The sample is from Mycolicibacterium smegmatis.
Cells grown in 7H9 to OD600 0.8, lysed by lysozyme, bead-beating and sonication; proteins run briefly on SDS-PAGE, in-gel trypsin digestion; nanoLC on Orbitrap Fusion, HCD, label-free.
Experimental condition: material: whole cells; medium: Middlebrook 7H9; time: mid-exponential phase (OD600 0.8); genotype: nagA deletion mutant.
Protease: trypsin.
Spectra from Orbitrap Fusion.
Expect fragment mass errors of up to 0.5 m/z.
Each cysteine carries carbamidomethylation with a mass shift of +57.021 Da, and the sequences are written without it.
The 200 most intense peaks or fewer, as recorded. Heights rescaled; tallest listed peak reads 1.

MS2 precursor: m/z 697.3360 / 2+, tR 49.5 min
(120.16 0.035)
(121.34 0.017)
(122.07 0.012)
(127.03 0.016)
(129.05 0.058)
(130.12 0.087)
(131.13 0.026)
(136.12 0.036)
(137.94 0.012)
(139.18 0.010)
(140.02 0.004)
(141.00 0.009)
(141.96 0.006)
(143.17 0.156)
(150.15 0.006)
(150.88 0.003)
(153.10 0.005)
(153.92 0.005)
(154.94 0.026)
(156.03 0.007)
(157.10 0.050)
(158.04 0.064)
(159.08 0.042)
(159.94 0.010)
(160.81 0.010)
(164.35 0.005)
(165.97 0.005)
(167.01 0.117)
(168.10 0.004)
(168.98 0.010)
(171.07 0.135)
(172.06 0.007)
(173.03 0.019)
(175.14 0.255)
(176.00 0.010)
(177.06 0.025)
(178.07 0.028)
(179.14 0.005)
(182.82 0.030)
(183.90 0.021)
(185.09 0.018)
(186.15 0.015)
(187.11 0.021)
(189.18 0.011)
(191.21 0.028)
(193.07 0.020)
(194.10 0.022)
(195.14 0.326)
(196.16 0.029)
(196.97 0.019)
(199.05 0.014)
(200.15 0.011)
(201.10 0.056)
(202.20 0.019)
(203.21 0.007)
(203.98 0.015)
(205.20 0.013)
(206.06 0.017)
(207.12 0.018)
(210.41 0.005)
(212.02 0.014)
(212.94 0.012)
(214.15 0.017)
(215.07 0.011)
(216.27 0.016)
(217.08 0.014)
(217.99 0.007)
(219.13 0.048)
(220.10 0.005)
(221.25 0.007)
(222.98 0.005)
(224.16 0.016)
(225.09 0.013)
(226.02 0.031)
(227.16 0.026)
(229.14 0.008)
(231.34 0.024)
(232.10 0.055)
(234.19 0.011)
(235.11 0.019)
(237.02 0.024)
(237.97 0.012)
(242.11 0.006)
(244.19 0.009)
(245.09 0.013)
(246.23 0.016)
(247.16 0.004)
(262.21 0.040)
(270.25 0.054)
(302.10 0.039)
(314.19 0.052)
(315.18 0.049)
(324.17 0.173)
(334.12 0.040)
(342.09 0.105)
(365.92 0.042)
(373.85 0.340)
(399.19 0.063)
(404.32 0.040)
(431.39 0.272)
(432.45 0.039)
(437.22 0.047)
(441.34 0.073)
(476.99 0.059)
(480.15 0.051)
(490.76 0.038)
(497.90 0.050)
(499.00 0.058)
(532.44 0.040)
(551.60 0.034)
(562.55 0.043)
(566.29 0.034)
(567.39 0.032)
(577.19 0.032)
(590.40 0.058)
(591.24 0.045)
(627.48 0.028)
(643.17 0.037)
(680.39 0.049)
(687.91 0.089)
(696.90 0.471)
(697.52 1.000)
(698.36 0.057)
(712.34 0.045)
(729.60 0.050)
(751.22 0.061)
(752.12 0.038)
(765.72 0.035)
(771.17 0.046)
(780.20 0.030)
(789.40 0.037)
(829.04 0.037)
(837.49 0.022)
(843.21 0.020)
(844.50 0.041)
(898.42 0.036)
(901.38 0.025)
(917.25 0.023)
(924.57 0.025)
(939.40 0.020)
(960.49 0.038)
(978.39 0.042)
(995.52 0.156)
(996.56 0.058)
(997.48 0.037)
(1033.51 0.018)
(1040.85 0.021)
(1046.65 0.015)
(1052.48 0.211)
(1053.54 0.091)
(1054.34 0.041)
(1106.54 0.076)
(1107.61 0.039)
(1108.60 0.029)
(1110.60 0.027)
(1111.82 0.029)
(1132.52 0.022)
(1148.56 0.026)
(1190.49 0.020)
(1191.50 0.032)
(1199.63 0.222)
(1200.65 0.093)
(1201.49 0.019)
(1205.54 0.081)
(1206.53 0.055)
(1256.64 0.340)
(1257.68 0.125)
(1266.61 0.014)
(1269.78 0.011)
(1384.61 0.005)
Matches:
  HGFGPFANEVYR [confident, 99%]
Mods: none; Precursor mass error: -0.0 ppm; Explained intensity: 31%; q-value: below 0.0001; Protein: 4-aminobutyrate aminotransferase (gabT, I7FWM6); Location: 179-190; Protein's organism: Mycolicibacterium smegmatis; Precursor neutral mass: 1392.657 Da; Residues the ladder does not order: V10-Y11
Annotated peaks:
120.16 imm F
136.12 imm Y
157.10 y_1-H2O
167.01 a_2
175.14 y_1
177.06 b_2-H2O
195.14 b_2
314.19 a_3
324.17 b_3-H2O
342.09 b_3
399.19 b_4
437.22 y_3
566.29 y_4
643.17 b_6
680.39 y_5
898.42 y_7
939.40 b_9-H2O
995.52 y_8
996.56 y_8 13C
1052.48 y_9
1053.54 y_9 13C
1199.63 y_10
1200.65 y_10 13C
1256.64 y_11
1257.68 y_11 13C